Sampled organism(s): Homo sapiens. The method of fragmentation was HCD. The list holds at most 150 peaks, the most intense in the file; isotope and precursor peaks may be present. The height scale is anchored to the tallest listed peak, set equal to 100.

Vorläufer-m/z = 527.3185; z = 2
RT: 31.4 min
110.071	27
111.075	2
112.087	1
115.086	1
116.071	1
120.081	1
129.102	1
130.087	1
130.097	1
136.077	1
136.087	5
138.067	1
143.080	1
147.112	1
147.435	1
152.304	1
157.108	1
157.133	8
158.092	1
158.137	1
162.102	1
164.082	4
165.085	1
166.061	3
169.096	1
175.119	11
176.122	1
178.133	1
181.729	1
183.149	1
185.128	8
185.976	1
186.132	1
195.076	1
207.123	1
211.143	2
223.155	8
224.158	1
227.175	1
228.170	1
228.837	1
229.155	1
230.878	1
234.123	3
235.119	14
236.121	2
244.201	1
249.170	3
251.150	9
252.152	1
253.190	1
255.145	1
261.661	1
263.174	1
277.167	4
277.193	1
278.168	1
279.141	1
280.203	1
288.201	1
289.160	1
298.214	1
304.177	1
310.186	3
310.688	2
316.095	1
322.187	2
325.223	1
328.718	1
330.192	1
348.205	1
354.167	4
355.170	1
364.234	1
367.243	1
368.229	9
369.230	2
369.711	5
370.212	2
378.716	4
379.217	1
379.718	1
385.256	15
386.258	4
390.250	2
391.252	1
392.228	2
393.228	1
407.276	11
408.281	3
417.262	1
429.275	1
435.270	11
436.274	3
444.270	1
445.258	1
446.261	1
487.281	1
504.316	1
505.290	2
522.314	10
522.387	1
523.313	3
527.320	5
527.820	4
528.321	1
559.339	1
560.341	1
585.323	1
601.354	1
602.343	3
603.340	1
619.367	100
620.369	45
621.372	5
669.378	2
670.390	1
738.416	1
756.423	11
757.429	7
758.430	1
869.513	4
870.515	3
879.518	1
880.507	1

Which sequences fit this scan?
ALLHPHPLR (confidence 0.99)

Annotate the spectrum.
imm. H 110.071 | imm. H M+1 111.075 | imm. R-NH3 112.087 | y1-H2O 157.108 | a2 157.133 | y1-NH3 158.092 | a2 M+1 158.137 | y1 175.119 | y1 M+1 176.122 | internal PL-CO 183.149 | b2 185.128 | b2 M+1 186.132 | internal HP-CO 207.123 | internal PL 211.143 | internal LH-CO 223.155 | internal LH-CO M+1 224.158 | internal LL 227.175 | internal HP 235.119 | internal HP M+1 236.121 | internal LH 251.150 | internal LH M+1 252.152 | y4^2+ 261.661 | b3-H2O 280.203 | y2 288.201 | b3 298.214 | y5^2+ 310.186 | y5^2+ M+1 310.688 | internal LHP 348.205 | internal LLH 364.234 | y3-H2O 367.243 | y3-NH3 368.229 | y3-NH3 M+1 369.230 | y6^2+ 378.716 | y6^2+ M+1 379.217 | y6^2+ M+2 379.718 | y3 385.256 | y3 M+1 386.258 | a4 407.276 | a4 M+1 408.281 | b4-H2O 417.262 | b4 435.270 | b4 M+1 436.274 | internal PHPL 445.258 | y4-NH3 505.290 | y4 522.314 | y4 M+1 523.313 | p^2+ 527.320 | p^2+ M+1 527.820 | p^2+ M+2 528.321 | y5-NH3 602.343 | y5 619.367 | y5 M+1 620.369 | y5 M+2 621.372 | b6 669.378 | y6 756.423 | y6 M+1 757.429 | y6 M+2 758.430 | y7 869.513 | y7 M+1 870.515 | b8 879.518

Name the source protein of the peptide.
Forkhead box protein D4-like 3 (FOXD4L3, Q6VB84), residues 261 to 269 (shared; other genes: 3).